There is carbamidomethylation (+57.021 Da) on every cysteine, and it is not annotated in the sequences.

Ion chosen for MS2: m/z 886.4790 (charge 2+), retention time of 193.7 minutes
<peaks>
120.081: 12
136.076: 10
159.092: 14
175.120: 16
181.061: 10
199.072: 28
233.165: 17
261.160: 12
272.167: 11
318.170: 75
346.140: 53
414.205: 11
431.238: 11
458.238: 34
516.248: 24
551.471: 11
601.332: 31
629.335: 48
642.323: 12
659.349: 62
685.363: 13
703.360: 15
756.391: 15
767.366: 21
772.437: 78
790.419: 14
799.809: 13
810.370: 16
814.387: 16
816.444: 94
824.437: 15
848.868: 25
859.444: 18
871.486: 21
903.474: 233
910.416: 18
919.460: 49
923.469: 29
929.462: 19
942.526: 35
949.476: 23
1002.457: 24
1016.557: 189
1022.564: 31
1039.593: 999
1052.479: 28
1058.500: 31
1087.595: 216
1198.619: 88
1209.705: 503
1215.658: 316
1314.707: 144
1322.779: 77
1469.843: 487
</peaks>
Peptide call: TGIWVQAISPTCAVIR, fairly high, 90%
Modified residues: only the fixed ones | Precursor error: -0.9 ppm | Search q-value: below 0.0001 | Stretches of unproven order: T1-W4, P10-I15
Peaks accounted for:
175.12: y1
816.44: y7
903.47: y8
1016.56: y9
1087.60: y10
1215.66: y11
1314.71: y12
458.24: b4
685.36: b6
756.39: b7
1198.62: y11-NH3
159.09: imm. W

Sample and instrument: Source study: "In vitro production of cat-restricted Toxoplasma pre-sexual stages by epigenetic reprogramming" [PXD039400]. Species in the dataset: Homo sapiens and Toxoplasma gondii RH. The sample: strain: RH AP2XII-1 mAID / AP2XI-2 mAID; material: infected human foreskin fibroblast cells; genotype: AP2XII-1 and AP2XI-2 conditional double knockdown (auxin-inducible degron); treatment: indole-3-acetic acid (AP2 depletion); time: 48 h; medium: DMEM with 10% fetal bovine serum. The proteins underwent trypsin digestion. Measured on Q Exactive HF.